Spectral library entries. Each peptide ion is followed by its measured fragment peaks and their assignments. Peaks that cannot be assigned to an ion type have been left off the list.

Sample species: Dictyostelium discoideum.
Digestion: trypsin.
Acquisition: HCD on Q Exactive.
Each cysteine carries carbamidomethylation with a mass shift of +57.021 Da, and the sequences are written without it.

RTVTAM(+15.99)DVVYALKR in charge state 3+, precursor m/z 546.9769
650.399  100 "y5"
749.469  93 "y6"
791.374  82 "b7"
529.311  58 "b5"
487.337  42 "y4"
727.374  39 "b7-CH4SO"
890.439  31 "b8"
175.120  30 "y1"
136.076  24 "imm Y"
676.349  17 "b6"
458.274  16 "b4"
375.238  15 "y6++"
338.678  11 "b6++"
396.189  10 "b7++"
501.318  10 "a5"
416.299  9 "y3"
989.512  7 "b9"
263.071  7 "internal M(+15.99)D"
826.450  6 "b8-CH4SO"
357.224  6 "b3"
334.107  6 "internal AM(+15.99)D"
How sure: firm